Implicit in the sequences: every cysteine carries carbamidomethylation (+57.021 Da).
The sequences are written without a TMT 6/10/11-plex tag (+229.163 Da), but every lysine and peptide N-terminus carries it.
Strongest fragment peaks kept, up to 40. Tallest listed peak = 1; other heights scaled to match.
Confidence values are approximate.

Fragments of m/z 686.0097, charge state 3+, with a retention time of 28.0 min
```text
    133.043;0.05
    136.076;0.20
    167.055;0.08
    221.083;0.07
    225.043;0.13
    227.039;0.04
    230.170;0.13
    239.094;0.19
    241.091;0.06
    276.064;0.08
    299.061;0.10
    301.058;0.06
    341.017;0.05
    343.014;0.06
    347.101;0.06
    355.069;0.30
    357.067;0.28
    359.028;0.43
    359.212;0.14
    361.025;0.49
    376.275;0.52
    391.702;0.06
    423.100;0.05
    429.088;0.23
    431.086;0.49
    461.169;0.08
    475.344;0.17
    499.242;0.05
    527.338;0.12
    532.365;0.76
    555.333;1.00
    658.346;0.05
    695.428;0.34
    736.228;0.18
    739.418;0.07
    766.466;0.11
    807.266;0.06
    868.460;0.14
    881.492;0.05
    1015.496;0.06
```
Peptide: EPVPSEM[+15.9949]CDAYGVK, 0.99
Modifications: oxidation on M7
Calculated mass: 2055.0059 Da
Error: +0.7 ppm
Backbone bonds with an ion: 11 of 13
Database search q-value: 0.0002
From protein: Malate dehydrogenase (DQK91_21620, A0A6P1ZBZ7)
Neutral mass: 2055.007 Da
What each peak is:
```text
    133.043;0.05 <C(cam) immonium>
    136.076;0.20 <Y immonium>
    167.055;0.08 <?>
    221.083;0.07 <?>
    225.043;0.13 <?>
    227.039;0.04 <?>
    230.170;0.13 <intact tag>
    239.094;0.19 <?>
    241.091;0.06 <?>
    276.064;0.08 <int. CD>
    299.061;0.10 <?>
    301.058;0.06 <?>
    341.017;0.05 <?>
    343.014;0.06 <?>
    347.101;0.06 <int. CDA>
    355.069;0.30 <?>
    357.067;0.28 <?>
    359.028;0.43 <?>
    359.212;0.14 <b1>
    361.025;0.49 <?>
    376.275;0.52 <y1>
    391.702;0.06 <?>
    423.100;0.05 <int. M[+15.9949]CD>
    429.088;0.23 <?>
    431.086;0.49 <?>
    461.169;0.08 <int. PSEM[+15.9949]>
    475.344;0.17 <y2>
    499.242;0.05 <?>
    527.338;0.12 <a3>
    532.365;0.76 <y3>
    555.333;1.00 <b3>
    658.346;0.05 <?>
    695.428;0.34 <y4>
    736.228;0.18 <int. PSEM[+15.9949]CD>
    739.418;0.07 <b5>
    766.466;0.11 <y5>
    807.266;0.06 <?>
    868.460;0.14 <b6>
    881.492;0.05 <y6>
    1015.496;0.06 <b7>
```

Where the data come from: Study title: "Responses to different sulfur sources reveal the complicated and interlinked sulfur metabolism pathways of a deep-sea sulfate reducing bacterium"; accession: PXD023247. The sample derives from Oceanidesulfovibrio marinus. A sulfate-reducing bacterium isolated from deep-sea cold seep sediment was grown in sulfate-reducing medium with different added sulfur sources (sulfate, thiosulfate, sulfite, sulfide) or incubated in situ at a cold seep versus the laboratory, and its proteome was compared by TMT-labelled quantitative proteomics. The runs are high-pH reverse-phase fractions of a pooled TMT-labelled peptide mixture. The sample: run type: fraction series; strain: CS1; material: cells. Digestion: trypsin. Instrument and fragmentation method: Q Exactive Plus, HCD.